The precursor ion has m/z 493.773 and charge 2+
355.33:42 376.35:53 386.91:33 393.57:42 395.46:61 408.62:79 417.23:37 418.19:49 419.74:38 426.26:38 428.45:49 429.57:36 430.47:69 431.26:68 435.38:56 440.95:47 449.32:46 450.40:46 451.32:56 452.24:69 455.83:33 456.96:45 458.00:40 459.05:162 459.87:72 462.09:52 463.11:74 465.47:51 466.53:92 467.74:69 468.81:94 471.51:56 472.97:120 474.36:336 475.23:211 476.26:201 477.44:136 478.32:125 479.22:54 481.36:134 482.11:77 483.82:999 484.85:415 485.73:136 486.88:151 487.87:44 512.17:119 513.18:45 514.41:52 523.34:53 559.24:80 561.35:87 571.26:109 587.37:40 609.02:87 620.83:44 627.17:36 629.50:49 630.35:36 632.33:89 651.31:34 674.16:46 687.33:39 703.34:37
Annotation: y(3) +NQR at 417.23, y(4) +G at 474.36, y(5) +S at 561.35, y(6) +A at 632.33, b(4) at 355.33, b(5) +A at 426.26
Best candidate: VALAASGNQR 99%
Formula: C40H71N15O14 | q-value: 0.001

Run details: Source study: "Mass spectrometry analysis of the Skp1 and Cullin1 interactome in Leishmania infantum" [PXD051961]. The sample analysed here came from Leishmania infantum. Experimental condition: material: promastigote cells; genotype: 3xmyc-mCherry::CUL1 tagged; treatment: anti-myc pull-down, bait CUL1; extract: anti-myc immunoprecipitate, on-bead tryptic digest. The digest was prepared with trypsin. Instrument used: LTQ Orbitrap Velos. Fragmentation used: CID. Fragment tolerance: 0.5 m/z.